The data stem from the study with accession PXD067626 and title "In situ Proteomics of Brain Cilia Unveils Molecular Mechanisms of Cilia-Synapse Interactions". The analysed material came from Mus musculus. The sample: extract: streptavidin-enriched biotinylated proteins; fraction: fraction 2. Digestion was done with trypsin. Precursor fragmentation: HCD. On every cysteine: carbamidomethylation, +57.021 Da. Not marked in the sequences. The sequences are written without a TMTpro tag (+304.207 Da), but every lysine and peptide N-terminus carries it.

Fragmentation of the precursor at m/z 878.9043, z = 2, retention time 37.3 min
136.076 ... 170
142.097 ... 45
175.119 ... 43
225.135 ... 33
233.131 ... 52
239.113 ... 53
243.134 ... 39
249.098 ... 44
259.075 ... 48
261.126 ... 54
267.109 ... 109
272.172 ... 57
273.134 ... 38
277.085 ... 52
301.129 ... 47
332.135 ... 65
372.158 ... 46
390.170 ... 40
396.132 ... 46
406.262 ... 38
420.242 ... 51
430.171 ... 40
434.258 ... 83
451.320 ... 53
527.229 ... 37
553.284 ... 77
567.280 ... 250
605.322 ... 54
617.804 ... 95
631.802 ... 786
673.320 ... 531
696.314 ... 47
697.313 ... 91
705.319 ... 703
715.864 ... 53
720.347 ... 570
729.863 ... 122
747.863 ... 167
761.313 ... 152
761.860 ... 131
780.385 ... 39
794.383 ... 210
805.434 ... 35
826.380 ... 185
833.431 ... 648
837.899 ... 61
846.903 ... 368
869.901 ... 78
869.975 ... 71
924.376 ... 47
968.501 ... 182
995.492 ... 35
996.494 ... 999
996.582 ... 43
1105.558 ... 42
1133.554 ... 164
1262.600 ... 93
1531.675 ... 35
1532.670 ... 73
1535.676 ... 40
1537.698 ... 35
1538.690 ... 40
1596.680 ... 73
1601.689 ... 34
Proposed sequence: EGNDLYHEM(+15.99)IES (prob. 0.99)
PTMs: oxidation on M9
Elemental formula: C68[13C]7H114N16[15N]2O28S
Monoisotopic mass: 1755.7946 Da
From protein: ATP synthase F(1) complex catalytic subunit beta, mitochondrial (Atp5f1b, P56480)
Protein's organism: Mus musculus
Measured neutral mass: 1755.794 Da
Residues the ladder does not order: G2-N3
Peaks accounted for:
  996.49 b6
  631.80 b8++
  705.32 b9++
  833.43 b5
  720.35 b4
  846.90 precursor-CH4SO++
  567.28 b7++
  826.38 b11++
  968.50 a6
  136.08 Y immonium
  1133.55 b7
  761.31 y6
  761.86 b10++
  267.11 internal HE
  1262.60 b8
  697.31 y6-CH4SO
  434.26 b1
  869.90 precursor-H2O++
  605.32 b3
  261.13 internal M(+15.99)I
  239.11 internal HE-CO
  277.09 internal EM(+15.99)
  233.13 internal M(+15.99)I-CO
  259.08 internal EM(+15.99)-H2O
  924.38 y7
  301.13 internal YH
  696.31 b9-H2O++
  372.16 y6-H2O++
  249.10 internal HE-H2O
  1105.56 a7
  430.17 internal YHE
  390.17 internal EM(+15.99)I
  243.13 internal IE
  406.26 a1
  273.13 internal YH-CO
  527.23 internal HEM(+15.99)I
  805.43 a5